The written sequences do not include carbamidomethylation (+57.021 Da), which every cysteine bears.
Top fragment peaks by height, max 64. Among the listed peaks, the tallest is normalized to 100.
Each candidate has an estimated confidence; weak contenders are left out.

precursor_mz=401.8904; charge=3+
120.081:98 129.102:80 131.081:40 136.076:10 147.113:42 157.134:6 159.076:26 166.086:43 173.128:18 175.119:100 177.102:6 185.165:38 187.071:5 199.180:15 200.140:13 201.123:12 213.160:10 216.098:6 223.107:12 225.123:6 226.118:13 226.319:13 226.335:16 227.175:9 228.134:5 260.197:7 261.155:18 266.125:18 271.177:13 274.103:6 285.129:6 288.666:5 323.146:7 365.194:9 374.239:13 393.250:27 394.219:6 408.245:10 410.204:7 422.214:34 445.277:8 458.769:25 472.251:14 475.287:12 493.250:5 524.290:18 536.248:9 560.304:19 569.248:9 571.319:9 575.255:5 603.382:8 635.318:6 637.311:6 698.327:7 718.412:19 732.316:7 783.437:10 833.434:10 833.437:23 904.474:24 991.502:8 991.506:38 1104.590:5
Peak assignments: 147.113 y1; 260.197 y2; 374.239 y3; 475.287 y4; 603.382 y5; 718.412 y6; 833.437 y7; 904.474 y8; 991.506 y9; 1104.590 y10; 213.160 b2; 365.194 b7^2+; 129.102 y1-H2O; 185.165 a2; 274.103 internal SAD
Suggested sequence: VLSADDKTNIK
Estimated confidence: high
Close rivals: nothing close
Modifications: none | Error: -1.1 ppm | Explained intensity: 29% | Bonds covered: 10 of 10 | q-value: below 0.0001 | Neutral mass: 1202.649 Da | Order not shown by the fragments: none

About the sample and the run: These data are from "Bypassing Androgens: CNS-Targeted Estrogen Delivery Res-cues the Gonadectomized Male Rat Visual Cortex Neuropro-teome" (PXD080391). The biological source of the sample is Rattus norvegicus. Protein cleavage by trypsin. Analysis was carried out on Orbitrap Exploris 480.